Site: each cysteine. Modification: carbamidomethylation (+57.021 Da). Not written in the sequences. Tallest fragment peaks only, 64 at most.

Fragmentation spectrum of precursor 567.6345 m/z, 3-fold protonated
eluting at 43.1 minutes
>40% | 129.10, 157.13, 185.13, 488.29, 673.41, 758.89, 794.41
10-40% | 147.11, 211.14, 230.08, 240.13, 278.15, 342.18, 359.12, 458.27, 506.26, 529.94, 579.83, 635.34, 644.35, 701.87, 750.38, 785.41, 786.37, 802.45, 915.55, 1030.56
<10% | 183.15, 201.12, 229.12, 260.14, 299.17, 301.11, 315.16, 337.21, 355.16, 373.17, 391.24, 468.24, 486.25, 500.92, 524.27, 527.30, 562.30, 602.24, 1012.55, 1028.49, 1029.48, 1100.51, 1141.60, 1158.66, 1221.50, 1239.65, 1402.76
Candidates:
1. LANDEKDLEGKPLMK (0.99)
Molecular formula: C73H125N19O25S | Calculated monoisotopic mass: 1699.8815 Da | Precursor error: +0.1 ppm | Intensity explained: 92% | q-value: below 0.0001 | Species: Caenorhabditis elegans | Order not shown by the fragments: G10-K11
Explained peaks: 129.10 y1-H2O; 147.11 y1; 157.13 a2; 183.15 internal-PL-CO; 185.13 b2; 201.12 internal-DL-CO; 211.14 internal-PL; 229.12 internal-DL; 230.08 internal-ND; 260.14 y2-H2O; 278.15 y2; 299.17 b3; 301.11 internal-AND; 315.16 internal-EGK; 337.21 y6^2; 342.18 internal-PLM; 355.16 internal-DEK-H2O; 359.12 internal-NDE; 373.17 internal-DEK; 391.24 y3; 458.27 y8^2; 486.25 internal-EKDL; 488.29 y4; 506.26 y13^3; 529.94 y14^3; 579.83 y10^2; 635.34 y11-H2O^2; 644.35 y11^2; 673.41 y6; 701.87 y12^2; 750.38 y13-NH3^2; 758.89 y13^2; 786.37 b7; 794.41 y14^2; 802.45 y7; 1012.55 y9-H2O; 1028.49 b9; 1030.56 y9; 1158.66 y10

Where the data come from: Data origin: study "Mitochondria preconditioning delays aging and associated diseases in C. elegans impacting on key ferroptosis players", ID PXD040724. The biological material was derived from Caenorhabditis elegans. Sample conditions: material: whole worms; extract: tryptic digest of worm lysate. Digestion: trypsin. Acquired on Q Exactive.